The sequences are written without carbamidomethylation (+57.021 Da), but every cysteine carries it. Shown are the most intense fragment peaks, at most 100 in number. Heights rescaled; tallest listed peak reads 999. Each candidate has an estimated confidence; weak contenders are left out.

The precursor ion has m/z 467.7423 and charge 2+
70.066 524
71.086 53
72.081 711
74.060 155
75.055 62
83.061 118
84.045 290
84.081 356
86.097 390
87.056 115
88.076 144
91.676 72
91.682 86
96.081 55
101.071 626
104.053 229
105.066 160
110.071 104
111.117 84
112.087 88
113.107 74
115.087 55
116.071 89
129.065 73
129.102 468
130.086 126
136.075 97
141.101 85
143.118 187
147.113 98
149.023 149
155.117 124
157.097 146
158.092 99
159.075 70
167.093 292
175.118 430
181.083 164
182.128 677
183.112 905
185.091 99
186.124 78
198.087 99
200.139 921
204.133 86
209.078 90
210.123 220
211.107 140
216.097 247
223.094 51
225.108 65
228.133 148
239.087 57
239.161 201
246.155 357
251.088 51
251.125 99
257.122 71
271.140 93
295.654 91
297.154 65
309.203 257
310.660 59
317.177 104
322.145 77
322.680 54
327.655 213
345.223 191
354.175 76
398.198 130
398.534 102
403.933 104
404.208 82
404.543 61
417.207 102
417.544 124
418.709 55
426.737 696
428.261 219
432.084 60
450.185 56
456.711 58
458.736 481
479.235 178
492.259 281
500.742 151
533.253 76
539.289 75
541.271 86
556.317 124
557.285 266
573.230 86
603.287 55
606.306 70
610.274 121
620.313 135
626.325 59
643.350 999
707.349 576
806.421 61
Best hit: QVSQM(ox)VAR
Probability: 0.99
Lower-ranked matches: -
Modified residues: oxidation on M5
Mass error: -0.2 ppm
Share of listed intensity explained: 41%
Bond coverage: 7 of 7
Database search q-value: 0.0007
Specificity: one end was not made by the enzyme
Stretches of unproven order: none
Peak labels: y6-CH4SO 643.35, a2 200.14, imm(V) 72.08, a1 101.07, y6 707.35, p-H2O++ 458.74, y1 175.12, y2 246.16, imm(Q-NH3) 84.05, y4 492.26, imm(M) 104.05, b2-H2O 210.12, y4-CH4SO 428.26, y3 345.22, b2 228.13, b2-NH3 211.11, y5 620.31, y5-CH4SO 556.32, y1-NH3 158.09, imm(R-NH3) 112.09, b5-NH3 573.23, y6++ 354.18, b3-H2O 297.15, y7 806.42, y5++ 310.66, y5-NH3 603.29

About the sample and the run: Experimental condition: material: lung. Cleaved with trypsin. Note that fragmentation was by HCD.